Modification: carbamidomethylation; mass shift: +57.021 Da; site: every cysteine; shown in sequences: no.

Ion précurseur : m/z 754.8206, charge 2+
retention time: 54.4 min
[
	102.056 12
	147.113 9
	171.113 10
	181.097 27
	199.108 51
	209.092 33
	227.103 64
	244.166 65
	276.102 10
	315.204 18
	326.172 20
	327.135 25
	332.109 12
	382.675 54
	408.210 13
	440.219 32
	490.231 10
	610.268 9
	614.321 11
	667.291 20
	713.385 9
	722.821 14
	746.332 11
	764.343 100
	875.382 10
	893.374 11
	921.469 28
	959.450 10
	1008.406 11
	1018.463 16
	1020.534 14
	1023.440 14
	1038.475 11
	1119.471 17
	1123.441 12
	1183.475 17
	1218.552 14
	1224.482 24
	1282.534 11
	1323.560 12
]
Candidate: PEVCTDEDIQM[Oxidation]R
Confidence: leaning
Measured neutral mass: 1507.627 Da
Annotation:
102.06: imm E
199.11: a2
209.09: b2-H2O
227.10: b2
326.17: b3
722.82: p-CH4SO 2+
959.45: y8-CH4SO
1023.44: y8
1119.47: y9-CH4SO
1183.48: y9
1218.55: y10-CH4SO
1282.53: y10

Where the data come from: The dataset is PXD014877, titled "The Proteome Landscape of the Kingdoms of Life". The sample: organism: Gallus gallus; fraction: high-pH fraction 7. Digest: trypsin. Measured on Q Exactive (HCD).